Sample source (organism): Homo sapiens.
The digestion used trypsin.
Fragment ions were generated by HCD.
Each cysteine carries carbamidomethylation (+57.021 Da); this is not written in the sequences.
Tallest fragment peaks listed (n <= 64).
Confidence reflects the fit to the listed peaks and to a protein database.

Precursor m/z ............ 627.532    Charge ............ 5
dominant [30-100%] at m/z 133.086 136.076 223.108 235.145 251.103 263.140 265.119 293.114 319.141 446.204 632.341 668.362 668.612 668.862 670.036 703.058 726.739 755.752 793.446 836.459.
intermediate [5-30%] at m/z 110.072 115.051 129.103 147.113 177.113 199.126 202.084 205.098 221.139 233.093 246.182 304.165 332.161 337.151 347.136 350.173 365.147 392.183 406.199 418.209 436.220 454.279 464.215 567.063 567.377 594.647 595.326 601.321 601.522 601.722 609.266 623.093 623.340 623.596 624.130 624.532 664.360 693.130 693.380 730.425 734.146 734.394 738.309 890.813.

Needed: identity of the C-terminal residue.
That is lysine (K).

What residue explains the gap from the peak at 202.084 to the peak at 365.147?
Spacing 163.063 -> tyrosine (Y), residue mass 163.063.

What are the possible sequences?
GGSYVYELSAVLIHRGVSAYSGHYIAHVK
Est. probability: 99%
Lower-ranked matches: n/a

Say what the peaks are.
110.07 Imm-H, 115.05 b2+, 129.10 y1-H2O+, 136.08 Imm-Y, 147.11 y1+, 202.08 b3+, 223.11 internal SY-CO, 233.09 internal SY-H2O, 235.15 internal YV-CO, 246.18 y2+, 251.10 internal SY, 263.14 internal YV, 265.12 internal YE-CO, 293.11 internal YE, 332.16 internal SYV-H2O, 337.15 a4+, 347.14 b4-H2O+, 350.17 internal SYV, 365.15 b4+, 392.18 internal VYE, 406.20 internal YEL, 436.22 a5+, 446.20 b5-H2O+, 454.28 y4+, 464.22 b5+, 594.65 y16+++, 601.32 b17+++, 609.27 b6-H2O+, 624.13 parent-NH3^5, 632.34 y17+++, 670.04 y18+++, 703.06 y19+++, 726.74 y20+++, 730.43 y6+, 738.31 b7-H2O+, 755.75 y21+++, 793.45 y22+++, 836.46 y23+++, 890.81 y24+++

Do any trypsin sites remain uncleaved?
1: after R15.

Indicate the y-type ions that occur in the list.
y1, y2, y4, y6, y16, y17, y18, y19, y20, y21, y22, y23 and y24.

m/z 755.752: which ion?
What appears at m/z 755.752 is y21+++, namely the last 21 residues (SAVLIHRGVSAYSGHYIAHVK), charge 3+.